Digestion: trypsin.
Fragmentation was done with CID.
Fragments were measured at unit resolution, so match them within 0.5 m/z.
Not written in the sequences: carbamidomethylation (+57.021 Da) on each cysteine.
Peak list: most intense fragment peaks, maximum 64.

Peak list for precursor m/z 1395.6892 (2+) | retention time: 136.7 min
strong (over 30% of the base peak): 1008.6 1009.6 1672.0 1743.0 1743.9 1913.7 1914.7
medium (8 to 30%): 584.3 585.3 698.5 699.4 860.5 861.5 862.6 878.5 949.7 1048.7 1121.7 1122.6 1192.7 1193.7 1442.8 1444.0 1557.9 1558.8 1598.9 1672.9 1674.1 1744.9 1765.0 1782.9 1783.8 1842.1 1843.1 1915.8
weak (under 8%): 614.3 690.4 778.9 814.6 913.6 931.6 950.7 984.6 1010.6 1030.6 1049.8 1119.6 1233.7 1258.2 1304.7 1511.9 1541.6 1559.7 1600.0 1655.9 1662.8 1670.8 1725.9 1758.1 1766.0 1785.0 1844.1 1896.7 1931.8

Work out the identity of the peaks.
584.3: y6
698.5: y7 +N
861.5: y8 +Y
1008.6: y9 +F
1121.7: y10 +I
1192.7: y11 +A
1442.8: y13 +YS
1557.9: y14 +D
1672.0: y15 +N
1743.0: y16 +A
1842.1: y17 +V
878.5: b9
949.7: b10 +A
1048.7: b11 +V
1119.6: b12 +A
1233.7: b13 +N
1511.9: b15 +DY
1598.9: b16 +S
1782.9: b18 +AI
1725.9: y16-NH3
614.3: b7-H2O
860.5: b9-H2O
931.6: b10-H2O
1030.6: b11-H2O
1765.0: b18-H2O
699.4: y7 13C
862.6: y8 13C
950.7: b10 13C
1009.6: y9 13C
1049.8: b11 13C
1122.6: y10 13C
1193.7: y11 13C
1444.0: y13 13C
1558.8: y14 13C
1600.0: b16 13C
1672.9: y15 13C
1743.9: y16 13C
1783.8: b18 13C
1843.1: y17 13C

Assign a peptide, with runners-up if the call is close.
1) ALGM[Oxidation]GDAFVAVANDYSAIFYNPAGLAR [0.99]

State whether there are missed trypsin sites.
No, none.